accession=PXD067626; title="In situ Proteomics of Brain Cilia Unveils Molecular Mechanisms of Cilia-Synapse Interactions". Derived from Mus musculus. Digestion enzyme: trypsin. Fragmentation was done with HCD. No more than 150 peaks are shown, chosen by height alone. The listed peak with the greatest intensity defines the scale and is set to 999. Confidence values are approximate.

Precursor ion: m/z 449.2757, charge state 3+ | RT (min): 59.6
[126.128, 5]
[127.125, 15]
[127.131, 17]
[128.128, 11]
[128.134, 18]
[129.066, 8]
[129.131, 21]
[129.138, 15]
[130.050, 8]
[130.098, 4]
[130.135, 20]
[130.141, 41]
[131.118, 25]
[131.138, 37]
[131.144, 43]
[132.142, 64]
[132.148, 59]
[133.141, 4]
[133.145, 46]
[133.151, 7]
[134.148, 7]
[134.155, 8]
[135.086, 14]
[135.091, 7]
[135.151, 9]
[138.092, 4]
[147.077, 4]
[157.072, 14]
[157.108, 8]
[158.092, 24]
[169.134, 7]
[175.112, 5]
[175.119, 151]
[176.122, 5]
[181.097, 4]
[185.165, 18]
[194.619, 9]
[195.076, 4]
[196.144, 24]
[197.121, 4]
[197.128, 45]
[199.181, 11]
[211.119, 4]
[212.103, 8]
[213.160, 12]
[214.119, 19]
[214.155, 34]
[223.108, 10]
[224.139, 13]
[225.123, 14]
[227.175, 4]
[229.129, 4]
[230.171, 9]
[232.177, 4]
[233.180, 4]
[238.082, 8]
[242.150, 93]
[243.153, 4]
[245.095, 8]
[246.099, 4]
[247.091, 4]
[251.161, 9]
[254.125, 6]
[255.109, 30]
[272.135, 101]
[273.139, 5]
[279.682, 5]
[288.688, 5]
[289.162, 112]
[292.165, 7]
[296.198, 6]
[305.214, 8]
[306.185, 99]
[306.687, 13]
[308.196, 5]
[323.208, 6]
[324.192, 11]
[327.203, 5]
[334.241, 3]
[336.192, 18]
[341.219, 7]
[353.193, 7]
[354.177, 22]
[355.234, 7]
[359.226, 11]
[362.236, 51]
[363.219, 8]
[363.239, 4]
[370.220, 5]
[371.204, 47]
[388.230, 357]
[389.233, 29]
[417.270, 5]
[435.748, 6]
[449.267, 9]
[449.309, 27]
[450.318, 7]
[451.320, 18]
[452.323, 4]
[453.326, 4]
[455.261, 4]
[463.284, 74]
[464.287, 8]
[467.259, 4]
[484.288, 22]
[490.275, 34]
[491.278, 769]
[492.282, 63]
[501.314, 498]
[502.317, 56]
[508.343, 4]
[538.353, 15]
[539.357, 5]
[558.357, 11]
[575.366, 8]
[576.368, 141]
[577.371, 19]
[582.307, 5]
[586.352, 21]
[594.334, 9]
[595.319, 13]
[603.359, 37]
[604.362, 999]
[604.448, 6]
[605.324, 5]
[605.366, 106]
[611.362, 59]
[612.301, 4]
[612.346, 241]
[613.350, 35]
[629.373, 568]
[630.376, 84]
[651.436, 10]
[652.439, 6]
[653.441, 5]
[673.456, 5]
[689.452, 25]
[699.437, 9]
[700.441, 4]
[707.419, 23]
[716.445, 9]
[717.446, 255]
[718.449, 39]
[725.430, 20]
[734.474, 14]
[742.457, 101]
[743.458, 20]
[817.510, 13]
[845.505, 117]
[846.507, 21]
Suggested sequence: [+304.2071]-GEILQIVNR [near certain]
Modifications: a TMTpro tag on the N-terminus; Monoisotopic mass: 1344.8050 Da; Backbone bonds with an ion: 8 of 8; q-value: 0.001; From protein: Protein PALS2 (Pals2, Q9JLB0); Location: 259-267; Protein's organism: Mus musculus; Precursor neutral mass: 1344.805 Da
Ions assigned: 126.13: tag reporter; 127.13: tag reporter; 127.13: tag reporter; 128.13: tag reporter; 128.13: tag reporter; 129.13: tag reporter; 129.14: tag reporter; 130.14: tag reporter; 130.14: tag reporter; 131.14: tag reporter; 131.14: tag reporter; 132.14: tag reporter; 132.15: tag reporter; 133.14: tag reporter; 133.15: tag reporter; 133.15: tag reporter; 134.15: tag reporter; 134.16: tag reporter; 135.15: tag reporter; 157.11: y1-H2O; 158.09: y1-NH3; 175.12: y1; 176.12: y1 M+1; 185.17: IV-CO internal; 194.62: y3^2; 199.18: IL-CO internal; 213.16: IV internal; 214.12: VN internal; 214.16: LQ-CO internal; 227.18: IL internal; 242.15: LQ internal; 243.15: LQ internal M+1; 251.16: y4^2; 272.14: y2-NH3; 273.14: y2-NH3 M+1; 289.16: y2; 305.21: whole tag; 327.20: IVN internal; 334.24: a1; 341.22: QIV internal; 355.23: ILQ internal; 362.24: b1; 363.22: y6-NH3^2; 363.24: b1 M+1; 370.22: y3-H2O; 371.20: y3-NH3; 388.23: y3; 389.23: y3 M+1; 455.26: QIVN internal; 463.28: a2; 464.29: a2 M+1; 484.29: y4-NH3; 491.28: b2; 492.28: b2 M+1; 501.31: y4; 502.32: y4 M+1; 576.37: a3; 577.37: a3 M+1; 586.35: b3-H2O; 604.36: b3; 605.37: b3 M+1; 612.35: y5-NH3; 613.35: y5-NH3 M+1; 629.37: y5; 630.38: y5 M+1; 689.45: a4; 699.44: b4-H2O; 700.44: b4-H2O M+1; 717.45: b4; 718.45: b4 M+1; 725.43: y6-NH3; 742.46: y6; 743.46: y6 M+1; 817.51: a5; 845.51: b5; 846.51: b5 M+1